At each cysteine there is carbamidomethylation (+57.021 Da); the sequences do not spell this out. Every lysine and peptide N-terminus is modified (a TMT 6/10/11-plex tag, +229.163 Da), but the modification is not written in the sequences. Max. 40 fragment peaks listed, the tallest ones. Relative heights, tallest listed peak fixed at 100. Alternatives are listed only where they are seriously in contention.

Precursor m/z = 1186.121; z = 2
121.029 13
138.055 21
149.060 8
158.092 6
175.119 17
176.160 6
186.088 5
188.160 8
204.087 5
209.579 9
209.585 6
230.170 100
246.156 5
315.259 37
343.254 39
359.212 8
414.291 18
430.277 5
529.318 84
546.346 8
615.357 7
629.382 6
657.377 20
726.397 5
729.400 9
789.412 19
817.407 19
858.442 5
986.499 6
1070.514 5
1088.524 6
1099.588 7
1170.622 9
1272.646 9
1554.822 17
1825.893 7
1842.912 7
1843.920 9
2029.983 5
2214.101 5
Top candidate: IADQCPSSLAIQENANALAR - 99%
Modifications: only the fixed ones; Molecular formula: C96[13C]4H168N29[15N]O34S; Backbone bonds with an ion: 15 of 19; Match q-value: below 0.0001; Protein match: Fructose-bisphosphate aldolase B (ALDOB, P05062); Protein positions: 154-173; Measured neutral mass: 2370.227 Da; Stretches of unproven order: P6-S8, A15-N16, A17-L18
Fragment assignments: 175.119 is y1 +R, 246.156 is y2 +A, 430.277 is y4 +AL, 615.357 is y6 +AN, 729.400 is y7 +N, 858.442 is y8 +E, 986.499 is y9 +Q, 1099.588 is y10 +I, 1170.622 is y11 +A, 1554.822 is y15, 1842.912 is y17 +QC, 343.254 is b1 +I, 414.291 is b2 +A, 529.318 is b3 +D, 657.377 is b4 +Q, 817.407 is b5 +C, 1088.524 is b8 +PSS, 1272.646 is b10 +LA, 158.092 is y1-NH3, 1825.893 is y17-NH3, 1070.514 is b8-H2O, 315.259 is a1, 629.382 is a4, 789.412 is a5, 186.088 is internal-NA, 230.170 is whole tag, 1843.920 is y17+i

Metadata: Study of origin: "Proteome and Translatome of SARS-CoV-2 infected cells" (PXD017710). In terms of species, the sample is from Homo sapiens. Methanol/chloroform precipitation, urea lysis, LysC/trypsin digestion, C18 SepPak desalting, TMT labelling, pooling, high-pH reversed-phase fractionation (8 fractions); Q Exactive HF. Sample details: run type: fraction series; material: cells; fraction: 3. enzyme=trypsin. MS instrument: Q Exactive HF | fragmentation: HCD.